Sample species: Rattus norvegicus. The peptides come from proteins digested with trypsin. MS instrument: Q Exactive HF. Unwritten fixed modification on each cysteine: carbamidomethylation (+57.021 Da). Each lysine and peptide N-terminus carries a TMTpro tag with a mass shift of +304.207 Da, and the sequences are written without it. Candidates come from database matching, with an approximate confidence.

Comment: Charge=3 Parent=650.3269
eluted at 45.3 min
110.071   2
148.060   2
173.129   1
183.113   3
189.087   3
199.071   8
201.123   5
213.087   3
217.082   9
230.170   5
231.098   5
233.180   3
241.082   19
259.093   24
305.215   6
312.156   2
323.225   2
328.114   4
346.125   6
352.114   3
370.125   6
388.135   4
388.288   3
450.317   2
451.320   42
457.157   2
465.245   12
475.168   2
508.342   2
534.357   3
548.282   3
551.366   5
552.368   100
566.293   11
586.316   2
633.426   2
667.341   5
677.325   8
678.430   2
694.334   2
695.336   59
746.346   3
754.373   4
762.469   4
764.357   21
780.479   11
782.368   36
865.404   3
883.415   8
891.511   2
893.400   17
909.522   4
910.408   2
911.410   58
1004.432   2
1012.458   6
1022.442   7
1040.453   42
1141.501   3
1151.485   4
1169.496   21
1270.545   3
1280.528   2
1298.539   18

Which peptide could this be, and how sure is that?
CTESEEEEVTK
Confidence: secure, 99%
Next best: none

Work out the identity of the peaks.
173.13 internal VT-CO, 183.11 internal VT-H2O, 189.09 internal ES-CO, 199.07 internal ES-H2O, 201.12 internal VT, 213.09 internal TE-H2O, 217.08 internal ES, 231.10 internal TE, 241.08 internal EE-H2O, 259.09 internal EE, 305.22 tag ion, 328.11 internal ESE-H2O, 346.13 internal ESE, 370.13 internal EEE-H2O, 388.14 internal EEE, 451.32 y_1, 465.25 b_1, 475.17 internal ESEE, 534.36 y_2-H2O, 548.28 b_2-H2O, 552.37 y_2, 566.29 b_2, 633.43 y_3-H2O, 667.34 a_3, 677.33 b_3-H2O, 695.34 b_3, 754.37 a_4, 762.47 y_4-H2O, 764.36 b_4-H2O, 780.48 y_4, 782.37 b_4, 883.42 a_5, 891.51 y_5-H2O, 893.40 b_5-H2O, 909.52 y_5, 911.41 b_5, 1012.46 a_6, 1022.44 b_6-H2O, 1040.45 b_6, 1141.50 a_7, 1151.49 b_7-H2O, 1169.50 b_7, 1270.55 a_8, 1280.53 b_8-H2O, 1298.54 b_8

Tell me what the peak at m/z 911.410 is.
The ion at m/z 911.410 is b_5, corresponding to the first 5 residues (CTESE), charge 1+.

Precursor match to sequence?
Calculated m/z 650.3270 implies an error of -0.2 ppm.